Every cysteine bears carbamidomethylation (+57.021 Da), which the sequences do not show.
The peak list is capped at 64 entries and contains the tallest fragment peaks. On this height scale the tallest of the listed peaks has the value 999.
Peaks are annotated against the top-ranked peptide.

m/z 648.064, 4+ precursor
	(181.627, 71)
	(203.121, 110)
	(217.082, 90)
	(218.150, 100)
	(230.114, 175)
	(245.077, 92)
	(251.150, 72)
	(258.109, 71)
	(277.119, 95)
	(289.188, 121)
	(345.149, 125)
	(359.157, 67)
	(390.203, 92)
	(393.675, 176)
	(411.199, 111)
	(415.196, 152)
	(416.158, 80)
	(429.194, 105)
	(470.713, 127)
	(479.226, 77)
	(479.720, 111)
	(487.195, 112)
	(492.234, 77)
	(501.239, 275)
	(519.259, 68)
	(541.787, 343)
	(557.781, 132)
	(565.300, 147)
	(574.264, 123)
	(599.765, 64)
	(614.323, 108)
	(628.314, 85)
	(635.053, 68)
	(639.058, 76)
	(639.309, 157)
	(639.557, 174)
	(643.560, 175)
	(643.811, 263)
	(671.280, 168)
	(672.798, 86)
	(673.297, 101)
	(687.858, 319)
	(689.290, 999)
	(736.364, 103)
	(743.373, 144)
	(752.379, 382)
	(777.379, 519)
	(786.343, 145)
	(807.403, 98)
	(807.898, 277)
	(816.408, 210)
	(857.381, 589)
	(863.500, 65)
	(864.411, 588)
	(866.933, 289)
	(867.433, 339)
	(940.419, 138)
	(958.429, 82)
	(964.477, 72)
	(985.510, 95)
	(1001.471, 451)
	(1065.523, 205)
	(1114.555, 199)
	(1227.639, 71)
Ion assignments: 218.150 is y2 +AK; 289.188 is y3 +A; 565.300 is y5 +FE; 777.379 is y7 +PD; 864.411 is y8 +S; 1001.471 is y9 +H; 501.239 is y9 2+; 1114.555 is y10 +I; 557.781 is y10 2+; 1227.639 is y11 +I; 614.323 is y11 2+; 687.858 is y12 2+ +F; 752.379 is y13 2+ +E; 816.408 is y14 2+ +Q; 866.933 is y15 2+ +T; 411.199 is b4; 574.264 is b5 +Y; 689.290 is b6 +D; 345.149 is b6 2+; 786.343 is b7 +P; 393.675 is b7 2+; 857.381 is b8 +A; 429.194 is b8 2+; 958.429 is b9 +T; 479.720 is b9 2+; 492.234 is y9-H2O 2+; 743.373 is y13-H2O 2+; 807.403 is y14-H2O 2+; 807.898 is y14-NH3 2+; 671.280 is b6-H2O; 940.419 is b9-H2O; 470.713 is b9-H2O 2+; 672.798 is b12-H2O 2+; 643.560 is precursor-H2O 4+; 643.811 is precursor-NH3 4+; 230.114 is int TQ; 251.150 is int IH; 258.109 is int QE; 277.119 is int EF; 359.157 is int TQE; 390.203 is int EFI; 416.158 is int HYD; 487.195 is int AHYD; 673.297 is b12-H2O 2+ isotope; 867.433 is y15 2+ isotope
Matches:
#1 TTAHYDPATQEFIIHSPDFEAAK 99%
Mods: none
Calculated mass: 2588.2183 Da
Explained intensity: 81%
Bond coverage: 16 of 22
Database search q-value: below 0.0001
Protein: Peroxisomal acyl-coenzyme A oxidase 3 (Acox3, A0A9J7EZI5)
Species: Cricetulus griseus
Neutral mass: 2588.227 Da

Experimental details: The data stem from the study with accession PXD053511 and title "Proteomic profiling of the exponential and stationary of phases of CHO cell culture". The sample material stems from Cricetulus griseus. The peptides result from digestion with trypsin. Instrument = Orbitrap Eclipse; fragmentation = HCD.